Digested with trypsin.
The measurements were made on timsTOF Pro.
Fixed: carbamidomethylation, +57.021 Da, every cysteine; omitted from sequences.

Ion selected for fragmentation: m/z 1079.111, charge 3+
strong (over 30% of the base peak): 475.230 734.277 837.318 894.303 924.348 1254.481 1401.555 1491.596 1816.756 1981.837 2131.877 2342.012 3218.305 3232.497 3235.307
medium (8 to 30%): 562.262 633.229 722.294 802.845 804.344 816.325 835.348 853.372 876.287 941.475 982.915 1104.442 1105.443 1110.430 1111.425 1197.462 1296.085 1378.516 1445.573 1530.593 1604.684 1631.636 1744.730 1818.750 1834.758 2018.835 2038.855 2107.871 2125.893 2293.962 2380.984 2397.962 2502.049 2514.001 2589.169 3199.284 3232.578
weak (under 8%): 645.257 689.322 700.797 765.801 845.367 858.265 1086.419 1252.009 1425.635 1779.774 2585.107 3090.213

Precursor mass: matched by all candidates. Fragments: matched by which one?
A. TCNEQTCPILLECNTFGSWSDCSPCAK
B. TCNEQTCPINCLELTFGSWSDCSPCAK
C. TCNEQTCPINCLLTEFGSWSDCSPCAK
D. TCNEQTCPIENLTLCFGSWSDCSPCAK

C = TCNEQTCPINCLLTEFGSWSDCSPCAK. Matched ions (b and y): 22 for A, 24 for B, 29 for C and 21 for D.

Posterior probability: 99%
Fragment ions: 475.230 is y4, 562.262 is y5, 633.229 is b5, 722.294 is y6, 734.277 is b6, 765.801 is y13(2+), 816.325 is y14(2+), 837.318 is y7, 876.287 is b7-H2O, 894.303 is b7, 924.348 is y8, 1086.419 is b9-H2O, 1104.442 is b9, 1110.430 is y9, 1111.425 is y9 13C, 1197.462 is y10, 1254.481 is y11, 1378.516 is b11, 1401.555 is y12, 1491.596 is b12, 1530.593 is y13, 1604.684 is b13, 1631.636 is y14, 1744.730 is y15, 1816.756 is b15-H2O, 1834.758 is b15, 1981.837 is b16, 2038.855 is b17, 2107.871 is b18-H2O, 2125.893 is b18, 2131.877 is y18, 2293.962 is b19-H2O, 2342.012 is y20, 2380.984 is b20-H2O, 2502.049 is y21, 2514.001 is b21, 2585.107 is y22-H2O, 3235.307 is p